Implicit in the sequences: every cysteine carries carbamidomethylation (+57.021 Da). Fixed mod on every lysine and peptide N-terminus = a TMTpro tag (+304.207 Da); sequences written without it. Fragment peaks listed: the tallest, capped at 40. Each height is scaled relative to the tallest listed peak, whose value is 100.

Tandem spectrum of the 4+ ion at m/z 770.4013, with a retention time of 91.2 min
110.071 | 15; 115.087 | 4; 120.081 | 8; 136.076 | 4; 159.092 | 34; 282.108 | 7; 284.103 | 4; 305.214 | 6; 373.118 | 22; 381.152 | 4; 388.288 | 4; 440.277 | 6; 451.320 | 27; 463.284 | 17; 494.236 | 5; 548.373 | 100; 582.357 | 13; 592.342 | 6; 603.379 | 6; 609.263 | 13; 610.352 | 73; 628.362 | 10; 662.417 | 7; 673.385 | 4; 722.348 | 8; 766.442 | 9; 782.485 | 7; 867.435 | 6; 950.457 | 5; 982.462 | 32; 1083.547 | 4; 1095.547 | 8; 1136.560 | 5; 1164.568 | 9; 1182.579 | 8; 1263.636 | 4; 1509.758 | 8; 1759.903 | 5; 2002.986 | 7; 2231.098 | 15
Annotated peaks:
451.320,y1
548.373,y2
662.417,y3
463.284,b2
610.352,b3
867.435,b5
982.462,b6
1095.547,b7
1182.579,b8
1509.758,b11
1759.903,b13
2002.986,b15
2231.098,b17
592.342,b3-18
1164.568,b8-18
1263.636,b9-18
582.357,a3
373.118,internal PCD
381.152,internal HQD
494.236,internal DIHQ
110.071,immonium H
120.081,immonium F
159.092,immonium W
305.214,whole tag
Plausible peptides:
1) GTFPCDISVLDIHQDLDWNPK	very strong
Modifications: only the fixed ones; Formula: C126[13C]14H214N30[15N]4O41S; Cleavages seen: 13 of 20; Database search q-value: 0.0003; Measured neutral mass: 3077.576 Da; Stretches of unproven order: G1-T2, P4-C5, V9-D11, I12-H13, Q14-D15, L16-D17

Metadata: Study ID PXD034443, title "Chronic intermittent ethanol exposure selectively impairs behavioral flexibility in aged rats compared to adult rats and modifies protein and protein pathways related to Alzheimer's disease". Organism(s): Rattus norvegicus. Experimental condition: material: hippocampus; time: aged (70 weeks old at start); tmt mix: ethanol gavage and water gavage rats; fraction: 2. Enzymatic digestion was performed using trypsin. Instrument: Q Exactive HF.